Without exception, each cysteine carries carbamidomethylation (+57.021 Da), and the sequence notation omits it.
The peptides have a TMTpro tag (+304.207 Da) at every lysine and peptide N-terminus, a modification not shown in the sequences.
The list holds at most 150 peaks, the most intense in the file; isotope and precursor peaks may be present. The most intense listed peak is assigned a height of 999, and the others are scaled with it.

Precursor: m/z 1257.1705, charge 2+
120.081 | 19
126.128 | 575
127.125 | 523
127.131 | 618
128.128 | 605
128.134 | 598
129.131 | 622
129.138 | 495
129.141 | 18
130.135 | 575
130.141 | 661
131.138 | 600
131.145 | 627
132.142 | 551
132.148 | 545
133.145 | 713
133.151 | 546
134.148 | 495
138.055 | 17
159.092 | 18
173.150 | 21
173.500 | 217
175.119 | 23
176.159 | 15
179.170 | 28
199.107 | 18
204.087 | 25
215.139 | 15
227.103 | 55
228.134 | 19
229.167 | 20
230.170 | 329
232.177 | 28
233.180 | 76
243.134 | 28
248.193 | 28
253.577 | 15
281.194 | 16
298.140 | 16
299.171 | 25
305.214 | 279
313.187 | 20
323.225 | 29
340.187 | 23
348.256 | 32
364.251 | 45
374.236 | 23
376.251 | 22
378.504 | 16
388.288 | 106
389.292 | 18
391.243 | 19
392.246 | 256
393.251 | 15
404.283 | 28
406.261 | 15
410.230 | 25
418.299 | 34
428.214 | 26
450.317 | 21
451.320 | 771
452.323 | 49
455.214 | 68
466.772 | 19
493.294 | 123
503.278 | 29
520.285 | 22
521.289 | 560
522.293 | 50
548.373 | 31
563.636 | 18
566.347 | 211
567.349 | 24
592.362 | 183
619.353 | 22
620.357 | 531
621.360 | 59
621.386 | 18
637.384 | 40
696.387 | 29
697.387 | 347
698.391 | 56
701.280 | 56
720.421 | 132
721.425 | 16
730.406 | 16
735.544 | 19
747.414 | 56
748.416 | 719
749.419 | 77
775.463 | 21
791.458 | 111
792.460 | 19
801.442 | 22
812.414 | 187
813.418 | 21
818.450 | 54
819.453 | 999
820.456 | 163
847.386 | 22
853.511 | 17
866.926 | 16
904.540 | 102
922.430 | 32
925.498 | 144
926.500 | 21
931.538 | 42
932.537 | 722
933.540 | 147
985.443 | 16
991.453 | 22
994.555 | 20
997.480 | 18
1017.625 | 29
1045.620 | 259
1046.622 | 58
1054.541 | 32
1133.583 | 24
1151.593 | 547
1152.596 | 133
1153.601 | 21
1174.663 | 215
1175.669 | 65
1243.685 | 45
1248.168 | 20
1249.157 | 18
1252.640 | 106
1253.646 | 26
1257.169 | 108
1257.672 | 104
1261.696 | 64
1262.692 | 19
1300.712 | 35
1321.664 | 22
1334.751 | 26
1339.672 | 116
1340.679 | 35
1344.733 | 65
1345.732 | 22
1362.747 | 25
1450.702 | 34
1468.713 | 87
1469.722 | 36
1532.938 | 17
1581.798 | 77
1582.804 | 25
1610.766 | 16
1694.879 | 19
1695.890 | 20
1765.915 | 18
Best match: SEVQAIIESTPELDMDK - 99%
Modifications: only the fixed ones
Elemental formula: C96[13C]14H183N21[15N]4O38S
Theoretical neutral mass: 2512.3228 Da
Error: +1.5 ppm
Explained intensity: 91%
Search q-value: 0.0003
Protein match: C-Jun-amino-terminal kinase-interacting protein 4 (Spag9, A0A0G2K6E8)
Order taken from the database: none
Peak assignments: 451.320 [y1], 566.347 [y2], 697.387 [y3], 812.414 [y4], 925.498 [y5], 1054.541 [y6], 1151.593 [y7], 1252.640 [y8], 1339.672 [y9], 1468.713 [y10], 1581.798 [y11], 1694.879 [y12], 1765.915 [y13], 392.246 [b1], 521.289 [b2], 620.357 [b3], 748.416 [b4], 819.453 [b5], 932.537 [b6], 1045.620 [b7], 1174.663 [b8], 1261.696 [b9], 1362.747 [b10], 1133.583 [y7-H2O], 1321.664 [y9-H2O], 1450.702 [y10-H2O], 503.278 [b2-H2O], 730.406 [b4-H2O], 801.442 [b5-H2O], 1243.685 [b9-H2O], 1344.733 [b10-H2O], 364.251 [a1], 493.294 [a2], 592.362 [a3], 720.421 [a4], 791.458 [a5], 904.540 [a6], 1017.625 [a7], 1334.751 [a10], 1248.168 [precursor-H2O++], 1257.169 [precursor++], 199.107 [internal TP], 215.139 [internal IE-CO], 227.103 [internal PE], 228.134 [internal VQ], 243.134 [internal IE], 299.171 [internal VQA], 313.187 [internal QAI], 340.187 [internal PEL], 428.214 [internal EVQA], 455.214 [internal PELD], 701.280 [internal PELDMD], 305.214 [intact tag], 126.128 [reporter ion], 127.125 [reporter ion], 127.131 [reporter ion], 128.128 [reporter ion], 128.134 [reporter ion], 129.131 [reporter ion], 129.138 [reporter ion], 129.141 [reporter ion], 130.135 [reporter ion], 130.141 [reporter ion], 131.138 [reporter ion], 131.145 [reporter ion], 132.142 [reporter ion], 132.148 [reporter ion], 133.145 [reporter ion], 133.151 [reporter ion], 134.148 [reporter ion], 393.251 [b1 isotope], 452.323 [y1 isotope], 522.293 [b2 isotope], 567.349 [y2 isotope], 621.360 [b3 isotope], 698.391 [y3 isotope], 721.425 [a4 isotope], 749.419 [b4 isotope], 792.460 [a5 isotope], 813.418 [y4 isotope], 820.456 [b5 isotope], 926.500 [y5 isotope], 933.540 [b6 isotope], 1046.622 [b7 isotope], 1152.596 [y7 isotope], 1153.601 [y7 2nd isotope], 1175.669 [b8 isotope], 1253.646 [y8 isotope], 1257.672 [precursor++ isotope], 1262.692 [b9 isotope], 1340.679 [y9 isotope], 1345.732 [b10-H2O isotope], 1469.722 [y10 isotope], 1582.804 [y11 isotope], 1695.890 [y12 isotope]

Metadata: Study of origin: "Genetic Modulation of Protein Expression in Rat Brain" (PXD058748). In terms of species, the sample is from Rattus norvegicus. Sample conditions: material: whole brain. Peptides were generated by digestion with trypsin. The measurements used Orbitrap Fusion as the mass spectrometer and HCD for fragmentation.